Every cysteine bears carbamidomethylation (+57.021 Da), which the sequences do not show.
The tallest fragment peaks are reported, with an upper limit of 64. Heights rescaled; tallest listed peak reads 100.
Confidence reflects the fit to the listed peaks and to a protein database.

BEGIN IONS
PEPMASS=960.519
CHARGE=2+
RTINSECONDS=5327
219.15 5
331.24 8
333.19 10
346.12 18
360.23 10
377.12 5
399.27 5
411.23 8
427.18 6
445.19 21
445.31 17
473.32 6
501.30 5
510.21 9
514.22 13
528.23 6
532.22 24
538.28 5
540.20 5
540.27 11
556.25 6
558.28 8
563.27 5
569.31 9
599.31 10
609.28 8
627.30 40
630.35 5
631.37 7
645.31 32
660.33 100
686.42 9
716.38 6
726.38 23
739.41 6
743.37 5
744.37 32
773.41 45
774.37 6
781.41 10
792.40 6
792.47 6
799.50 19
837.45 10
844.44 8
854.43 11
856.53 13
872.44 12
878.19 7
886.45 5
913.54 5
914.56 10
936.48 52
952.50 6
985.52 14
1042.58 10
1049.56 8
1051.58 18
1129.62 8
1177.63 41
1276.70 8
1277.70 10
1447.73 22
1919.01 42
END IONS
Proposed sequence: FVLITGCSEGGIGNALALK
Assignment confidence: 0.99
Mods: only the fixed ones
Theoretical neutral mass: 1919.0186 Da
Share of listed intensity explained: 19%
Bonds covered: 11 of 18
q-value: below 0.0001
Species: Schizosaccharomyces pombe
Neutral mass: 1919.023 Da
Residues whose order the peaks leave open: F1-V2, T5-G6, G13-L16, A17-K19
Ion assignments:
331.24: y3+
686.42: y7+
799.50: y8+
856.53: y9+
913.54: y10+
1042.58: y11+
1129.62: y12+
1447.73: y15+
837.45: y17++
360.23: b3+
473.32: b4+
631.37: b6+
773.41: b7-H2O+
219.15: a2+

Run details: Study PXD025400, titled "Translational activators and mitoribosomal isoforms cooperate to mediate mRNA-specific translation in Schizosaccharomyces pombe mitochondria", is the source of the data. The sample is from Schizosaccharomyces pombe 927. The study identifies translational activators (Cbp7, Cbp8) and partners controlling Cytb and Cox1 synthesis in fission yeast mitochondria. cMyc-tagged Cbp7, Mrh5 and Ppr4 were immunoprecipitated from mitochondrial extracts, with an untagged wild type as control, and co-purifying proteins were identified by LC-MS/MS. Recorded for this sample: material: mitochondria; extract: anti-cMyc immunoprecipitate. Peptides were produced with trypsin as the protease. MS/MS acquired on timsTOF Pro.